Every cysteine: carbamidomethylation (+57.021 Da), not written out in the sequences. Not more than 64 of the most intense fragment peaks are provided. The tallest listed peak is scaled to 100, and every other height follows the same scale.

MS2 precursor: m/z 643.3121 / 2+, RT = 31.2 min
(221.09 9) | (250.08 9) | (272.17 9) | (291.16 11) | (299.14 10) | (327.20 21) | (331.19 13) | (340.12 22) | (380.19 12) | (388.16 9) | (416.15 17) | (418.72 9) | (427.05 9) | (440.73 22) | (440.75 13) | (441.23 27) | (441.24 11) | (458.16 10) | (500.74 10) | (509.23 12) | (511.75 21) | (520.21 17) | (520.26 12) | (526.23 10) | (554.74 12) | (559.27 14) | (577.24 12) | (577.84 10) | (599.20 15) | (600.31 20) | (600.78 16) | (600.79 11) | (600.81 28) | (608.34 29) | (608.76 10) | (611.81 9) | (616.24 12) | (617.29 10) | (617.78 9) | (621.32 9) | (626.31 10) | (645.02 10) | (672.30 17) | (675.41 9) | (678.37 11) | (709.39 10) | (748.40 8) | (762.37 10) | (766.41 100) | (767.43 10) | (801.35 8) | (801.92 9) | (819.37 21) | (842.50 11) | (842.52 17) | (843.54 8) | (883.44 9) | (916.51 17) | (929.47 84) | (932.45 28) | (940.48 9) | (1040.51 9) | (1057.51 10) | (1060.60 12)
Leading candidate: NNQYGTSNFIK 99%
Modified residues: none | Molecular formula: C56H84N16O19 | Calculated mass: 1284.6099 Da | Error: -0.2 ppm | Explained intensity: 29% | Bond coverage: 4 of 10 | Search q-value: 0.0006 | Protein match: Bifunctional protein GlmU (NEF87_004029, A0ABY6HZ72) | Residues: 298-308 | Protein's organism: Candidatus Lokiarchaeum | Neutral mass: 1284.610 Da | Order not shown by the fragments: N1-Q3, S7-K11
What each peak is: 340.12 b3-NH3, 520.26 y9-H2O^2, 577.24 b5, 608.34 y5, 709.39 y6, 748.40 y7-H2O, 766.41 y7, 929.47 y8, 1040.51 y9-NH3

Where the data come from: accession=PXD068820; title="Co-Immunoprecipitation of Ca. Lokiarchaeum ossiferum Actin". The sample material stems from Candidatus Lokiarchaeum ossiferum. Sample details: material: formaldehyde-crosslinked cell lysate; treatment: anti-Lokiactin antibody pull-down; extract: immunoprecipitation, on-bead digest. Proteins were digested with trypsin. Which instrument? timsTOF HT.